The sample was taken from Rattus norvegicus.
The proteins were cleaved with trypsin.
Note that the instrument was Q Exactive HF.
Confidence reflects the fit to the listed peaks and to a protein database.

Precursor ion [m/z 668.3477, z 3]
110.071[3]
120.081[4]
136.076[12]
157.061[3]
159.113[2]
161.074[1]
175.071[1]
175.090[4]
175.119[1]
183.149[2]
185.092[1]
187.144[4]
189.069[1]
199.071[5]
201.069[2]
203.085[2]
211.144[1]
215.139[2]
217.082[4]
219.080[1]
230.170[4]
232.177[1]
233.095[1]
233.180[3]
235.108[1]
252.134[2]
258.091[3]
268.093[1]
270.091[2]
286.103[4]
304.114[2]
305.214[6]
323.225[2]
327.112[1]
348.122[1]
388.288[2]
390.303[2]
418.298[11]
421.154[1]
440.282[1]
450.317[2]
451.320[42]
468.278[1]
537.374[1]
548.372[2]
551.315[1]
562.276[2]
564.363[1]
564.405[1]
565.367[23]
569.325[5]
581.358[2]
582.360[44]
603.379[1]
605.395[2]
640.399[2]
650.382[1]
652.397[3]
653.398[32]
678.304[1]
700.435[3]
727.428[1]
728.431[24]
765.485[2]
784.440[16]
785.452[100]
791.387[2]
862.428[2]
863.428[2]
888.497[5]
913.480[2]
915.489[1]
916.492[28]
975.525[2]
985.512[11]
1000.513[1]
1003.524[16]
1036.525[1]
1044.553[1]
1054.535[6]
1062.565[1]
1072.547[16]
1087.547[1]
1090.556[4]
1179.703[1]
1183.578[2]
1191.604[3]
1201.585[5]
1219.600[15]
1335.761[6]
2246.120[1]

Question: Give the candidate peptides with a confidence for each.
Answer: (+304.21)-LFYGMSSEMAMK(+304.21)
How sure: 99%

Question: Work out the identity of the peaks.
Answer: 451.320 -> y1, 582.360 -> y2, 653.398 -> y3, 784.440 -> y4, 913.480 -> y5, 1000.513 -> y6, 1087.547 -> y7, 418.298 -> b1, 565.367 -> b2, 728.431 -> b3, 785.452 -> b4, 916.492 -> b5, 1003.524 -> b6, 1090.556 -> b7, 1219.600 -> b8, 985.512 -> b6-H2O, 1072.547 -> b7-H2O, 1201.585 -> b8-H2O, 390.303 -> a1, 537.374 -> a2, 700.435 -> a3, 888.497 -> a5, 975.525 -> a6, 1062.565 -> a7, 1191.604 -> a8, 157.061 -> internal SS-H2O, 161.074 -> internal GM-CO, 175.071 -> internal SS, 175.090 -> internal MA-CO, 189.069 -> internal GM, 199.071 -> internal SE-H2O, 201.069 -> internal MS-H2O, 203.085 -> internal MA, 217.082 -> internal SE, 219.080 -> internal MS, 286.103 -> internal SSE-H2O, 304.114 -> internal SSE, 348.122 -> internal SEM, 120.081 -> immonium F, 136.076 -> immonium Y, 305.214 -> tag ion